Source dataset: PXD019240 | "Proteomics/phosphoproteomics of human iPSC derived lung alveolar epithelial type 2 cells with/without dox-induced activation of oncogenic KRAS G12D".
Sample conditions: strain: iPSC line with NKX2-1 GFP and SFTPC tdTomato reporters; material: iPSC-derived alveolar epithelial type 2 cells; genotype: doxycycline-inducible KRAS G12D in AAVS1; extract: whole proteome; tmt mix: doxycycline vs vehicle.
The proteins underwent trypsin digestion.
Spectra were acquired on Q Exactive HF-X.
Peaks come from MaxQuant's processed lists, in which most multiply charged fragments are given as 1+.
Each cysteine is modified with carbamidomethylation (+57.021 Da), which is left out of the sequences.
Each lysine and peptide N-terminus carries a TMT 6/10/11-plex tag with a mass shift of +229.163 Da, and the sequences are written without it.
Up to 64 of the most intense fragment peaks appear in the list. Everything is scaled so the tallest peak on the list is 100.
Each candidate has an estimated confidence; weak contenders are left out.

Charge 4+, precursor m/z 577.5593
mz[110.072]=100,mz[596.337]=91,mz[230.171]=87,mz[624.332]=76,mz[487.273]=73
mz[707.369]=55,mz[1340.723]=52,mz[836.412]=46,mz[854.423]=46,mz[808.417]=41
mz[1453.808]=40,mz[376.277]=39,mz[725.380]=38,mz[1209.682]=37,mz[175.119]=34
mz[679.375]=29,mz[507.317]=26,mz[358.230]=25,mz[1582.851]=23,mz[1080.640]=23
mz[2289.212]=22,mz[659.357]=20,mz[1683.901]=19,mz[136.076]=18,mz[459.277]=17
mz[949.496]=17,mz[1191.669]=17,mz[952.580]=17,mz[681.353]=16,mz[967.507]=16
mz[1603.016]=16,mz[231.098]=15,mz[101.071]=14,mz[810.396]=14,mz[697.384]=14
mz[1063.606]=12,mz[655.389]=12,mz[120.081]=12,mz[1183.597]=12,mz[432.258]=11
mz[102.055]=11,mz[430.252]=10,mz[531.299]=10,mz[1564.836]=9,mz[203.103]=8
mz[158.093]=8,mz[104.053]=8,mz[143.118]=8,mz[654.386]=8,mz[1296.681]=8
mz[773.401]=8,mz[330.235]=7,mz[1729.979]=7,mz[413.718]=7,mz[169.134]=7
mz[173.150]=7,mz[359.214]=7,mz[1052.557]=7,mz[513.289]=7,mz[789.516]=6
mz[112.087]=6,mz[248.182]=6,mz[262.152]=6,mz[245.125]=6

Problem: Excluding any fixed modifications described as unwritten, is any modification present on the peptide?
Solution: No, there is none to report.

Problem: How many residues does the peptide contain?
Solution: Length: 15 residues.

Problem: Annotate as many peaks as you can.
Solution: 110.072 (immonium H), 596.337 (a3), 230.171 (tag ion), 624.332 (b3), 487.273 (b2), 707.369 (b4-H2O), 1340.723 (y9), 836.412 (b5-H2O), 854.423 (b5), 1453.808 (y10), 725.380 (b4), 1209.682 (y8), 175.119 (y1), 358.230 (b1), 1582.851 (y11), 1080.640 (y7), 1683.901 (y12), 136.076 (immonium Y), 459.277 (a2), 949.496 (b6-H2O), 1191.669 (y8-H2O), 952.580 (y6), 967.507 (b6), 231.098 (internal TE), 101.071 (immonium Q), 697.384 (a4), 1063.606 (y7-NH3), 432.258 (y4), 102.055 (immonium E), 1564.836 (y11-H2O), 203.103 (internal TE-CO), 158.093 (y1-NH3), 104.053 (immonium M), 330.235 (a1), 789.516 (y5), 112.087 (immonium R-NH3), 262.152 (y2), 245.125 (y2-NH3)

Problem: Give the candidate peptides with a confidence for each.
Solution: QEHTELMEQYKGISR [99%]

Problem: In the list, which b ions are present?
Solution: b1, b2, b3, b4, b5 and b6.

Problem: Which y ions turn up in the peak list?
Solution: y1, y2, y4, y5, y6, y7, y8, y9, y10, y11 and y12.